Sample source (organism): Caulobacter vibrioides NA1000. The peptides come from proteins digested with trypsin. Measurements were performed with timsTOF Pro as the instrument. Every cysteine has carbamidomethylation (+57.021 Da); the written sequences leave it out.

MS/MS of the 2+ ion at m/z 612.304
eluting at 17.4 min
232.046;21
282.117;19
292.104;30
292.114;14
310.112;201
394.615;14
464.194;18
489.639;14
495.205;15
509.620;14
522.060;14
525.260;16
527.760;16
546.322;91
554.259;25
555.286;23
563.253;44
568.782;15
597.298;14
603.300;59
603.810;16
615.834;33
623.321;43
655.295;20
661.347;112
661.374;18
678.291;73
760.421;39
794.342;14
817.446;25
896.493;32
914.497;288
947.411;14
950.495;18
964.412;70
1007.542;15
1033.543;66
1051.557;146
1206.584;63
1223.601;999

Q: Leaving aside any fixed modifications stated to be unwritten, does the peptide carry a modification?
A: Yes. What should be reported: deamidation on N7.

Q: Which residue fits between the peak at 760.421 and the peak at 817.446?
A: The two peaks differ by 57.025; this matches glycine (G), residue mass 57.021.

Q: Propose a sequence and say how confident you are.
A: DGHPGVN(+0.98)GQTLK
Conf.: confident, 99%
Close rivals: none

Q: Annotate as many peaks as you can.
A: [(1223.601, "parent"), (914.497, "y9"), (310.112, "b3"), (1051.557, "y10"), (661.347, "y6"), (546.322, "y5"), (678.291, "b7"), (964.412, "b10"), (1033.543, "y10-H2O"), (603.300, "parent-H2O(2+)"), (563.253, "b6"), (760.421, "y7"), (896.493, "y9-H2O"), (292.104, "b3-H2O"), (817.446, "y8"), (554.259, "int. PGVN(+0.98)GQ"), (282.117, "a3"), (464.194, "b5")]